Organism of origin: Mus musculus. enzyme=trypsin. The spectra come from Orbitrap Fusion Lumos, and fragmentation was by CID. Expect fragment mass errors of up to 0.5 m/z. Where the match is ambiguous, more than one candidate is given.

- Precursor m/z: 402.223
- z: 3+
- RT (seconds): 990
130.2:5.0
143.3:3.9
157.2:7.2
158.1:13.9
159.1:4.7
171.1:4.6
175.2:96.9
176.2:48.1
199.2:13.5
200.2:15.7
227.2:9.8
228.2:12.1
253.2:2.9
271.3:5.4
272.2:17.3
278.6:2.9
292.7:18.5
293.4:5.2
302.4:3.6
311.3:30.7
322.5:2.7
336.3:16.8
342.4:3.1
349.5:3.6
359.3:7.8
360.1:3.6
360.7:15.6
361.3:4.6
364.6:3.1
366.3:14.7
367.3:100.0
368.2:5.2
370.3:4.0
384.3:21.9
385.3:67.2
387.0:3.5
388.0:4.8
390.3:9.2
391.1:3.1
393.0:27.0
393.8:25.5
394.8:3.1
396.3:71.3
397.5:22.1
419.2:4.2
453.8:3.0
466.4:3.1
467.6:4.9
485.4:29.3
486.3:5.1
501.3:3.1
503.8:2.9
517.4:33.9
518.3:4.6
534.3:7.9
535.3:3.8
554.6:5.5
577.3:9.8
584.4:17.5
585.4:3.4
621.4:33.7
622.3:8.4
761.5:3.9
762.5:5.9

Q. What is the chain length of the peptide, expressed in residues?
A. Residues: 12.

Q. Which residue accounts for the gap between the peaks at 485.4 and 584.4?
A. For a gap of 99.0, the match is valine (V), with residue mass 99.1.

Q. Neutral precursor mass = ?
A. 1203.647 Da, the result of (m/z minus 1.00728) times 3.

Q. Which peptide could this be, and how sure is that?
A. KVTGVVSDSQGK (good)

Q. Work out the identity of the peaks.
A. 419.2 -> y4, 534.3 -> y5, 621.4 -> y6, 311.3 -> y6++, 360.7 -> y7++, 228.2 -> b2, 485.4 -> b5, 584.4 -> b6, 292.7 -> b6++, 336.3 -> b7++, 393.8 -> b8++, 501.3 -> b10++, 200.2 -> a2, 396.3 -> prec-H2O+++, 486.3 -> b5 isotope, 535.3 -> y5 isotope, 585.4 -> b6 isotope, 622.3 -> y6 isotope

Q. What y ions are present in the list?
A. y4, y5, y6 and y7.